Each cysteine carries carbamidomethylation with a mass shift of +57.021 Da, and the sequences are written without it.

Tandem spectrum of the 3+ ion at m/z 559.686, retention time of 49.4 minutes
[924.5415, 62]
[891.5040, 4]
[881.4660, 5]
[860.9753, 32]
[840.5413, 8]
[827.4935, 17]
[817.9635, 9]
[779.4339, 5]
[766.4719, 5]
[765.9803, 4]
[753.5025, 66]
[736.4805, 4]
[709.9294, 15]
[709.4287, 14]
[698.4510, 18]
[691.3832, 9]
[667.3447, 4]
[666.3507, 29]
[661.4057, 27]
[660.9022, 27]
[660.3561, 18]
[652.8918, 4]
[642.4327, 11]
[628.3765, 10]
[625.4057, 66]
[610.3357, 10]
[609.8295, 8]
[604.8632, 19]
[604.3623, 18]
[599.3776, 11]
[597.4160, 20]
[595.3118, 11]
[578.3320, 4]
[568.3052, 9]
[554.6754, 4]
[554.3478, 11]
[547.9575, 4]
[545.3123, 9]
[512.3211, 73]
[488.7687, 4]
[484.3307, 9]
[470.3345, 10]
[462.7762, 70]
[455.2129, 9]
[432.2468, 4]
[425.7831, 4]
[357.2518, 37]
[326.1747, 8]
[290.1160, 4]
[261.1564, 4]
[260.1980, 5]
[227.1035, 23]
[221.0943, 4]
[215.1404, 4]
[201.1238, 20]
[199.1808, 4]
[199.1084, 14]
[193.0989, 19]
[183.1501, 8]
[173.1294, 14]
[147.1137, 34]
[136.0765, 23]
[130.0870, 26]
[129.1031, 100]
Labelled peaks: 147.1137: y1, 260.1980: y2, 357.2518: y3, 470.3345: y4, 599.3776: y5, 698.4510: y6, 827.4935: y7, 924.5415: y8, 462.7762: y8 2+, 512.3211: b4, 625.4057: b5, 753.5025: b6, 425.7831: b7 2+, 604.3623: b10 2+, 660.9022: b11 2+, 709.4287: b12 2+, 765.9803: b13 2+, 129.1031: y1-H2O, 130.0870: y1-NH3, 736.4805: b6-NH3, 484.3307: a4, 597.4160: a5, 199.1084: int(PE-CO), 227.1035: int(PE), 326.1747: int(PEV), 455.2129: int(PEVE), 568.3052: int(PEVEL), 604.8632: b10 2+ isotope, 661.4057: b11 2+ isotope, 709.9294: b12 2+ isotope
Peptide: RLLEIKPEVELPLK
Probability correct: 99%
Theoretical neutral mass: 1676.0236 Da
Matched intensity: 71%
Bonds covered: 10 of 13

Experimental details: Sample origin: Homo sapiens. Fragmented by HCD.